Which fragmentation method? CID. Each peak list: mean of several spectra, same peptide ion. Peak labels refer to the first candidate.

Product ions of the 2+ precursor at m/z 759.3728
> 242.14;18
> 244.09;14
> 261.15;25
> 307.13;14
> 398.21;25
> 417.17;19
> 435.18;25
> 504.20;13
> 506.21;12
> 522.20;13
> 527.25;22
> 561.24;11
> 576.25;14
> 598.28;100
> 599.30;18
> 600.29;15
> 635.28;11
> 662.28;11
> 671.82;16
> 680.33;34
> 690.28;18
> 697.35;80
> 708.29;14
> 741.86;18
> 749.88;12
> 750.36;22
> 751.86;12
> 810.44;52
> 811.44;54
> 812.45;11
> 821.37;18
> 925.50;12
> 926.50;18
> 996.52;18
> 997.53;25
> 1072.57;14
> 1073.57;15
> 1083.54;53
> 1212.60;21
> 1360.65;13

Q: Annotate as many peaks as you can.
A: y2 = 261.15 | y3 = 398.21 | y4 = 527.25 | y5 = 598.28 | y6 = 697.35 | y7 = 810.44 | y8 = 996.52 | y9 = 1083.54 | y10 = 1212.60 | y11++ = 680.33 | b4 = 435.18 | b5 = 522.20 | b6 = 708.29 | b7 = 821.37 | y11-NH3++ = 671.82 | b4-H2O = 417.17 | b5-H2O = 504.20 | b6-H2O = 690.28 | precursor-H2O++ = 750.36 | y5 M+1 = 599.30 | y7 M+1 = 811.44 | y7 M+2 = 812.45

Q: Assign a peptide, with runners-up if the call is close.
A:
1) SAFESWLVAEHNK: 0.99

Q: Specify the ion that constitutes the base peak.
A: m/z 598.28 is labelled y5, which refers to the last 5 residues (AEHNK), charge 1+.

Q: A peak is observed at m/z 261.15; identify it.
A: m/z 261.15 represents y2, namely the last 2 residues (NK), charge 1+.